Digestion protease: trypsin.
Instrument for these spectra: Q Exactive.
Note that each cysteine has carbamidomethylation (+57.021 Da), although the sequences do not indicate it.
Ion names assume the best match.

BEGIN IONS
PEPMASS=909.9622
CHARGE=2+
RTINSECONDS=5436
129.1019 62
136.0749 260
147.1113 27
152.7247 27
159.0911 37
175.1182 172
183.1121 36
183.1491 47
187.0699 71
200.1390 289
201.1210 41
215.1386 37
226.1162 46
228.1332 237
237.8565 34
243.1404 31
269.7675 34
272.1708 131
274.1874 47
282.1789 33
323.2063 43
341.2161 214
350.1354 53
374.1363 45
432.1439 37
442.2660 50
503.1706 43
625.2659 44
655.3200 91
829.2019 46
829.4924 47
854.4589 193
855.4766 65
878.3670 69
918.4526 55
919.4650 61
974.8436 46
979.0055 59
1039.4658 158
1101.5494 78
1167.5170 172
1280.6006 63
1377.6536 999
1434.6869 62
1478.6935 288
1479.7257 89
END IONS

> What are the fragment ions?
y11	1377.65
a2	200.14
y12	1478.69
Y immonium	136.07
b2	228.13
b3	341.22
y9	1167.52
y1	175.12
y8	1039.47
y10	1280.60
b4	442.27
y2	274.19
b3-H2O	323.21
LT internal	215.14

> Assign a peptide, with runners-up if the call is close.
NLLTPIQYNETEEVR (almost certain, 99%)

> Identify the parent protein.
NFKBIA (MEDL_48161, A0A8S3TPI3), residues 211 to 225.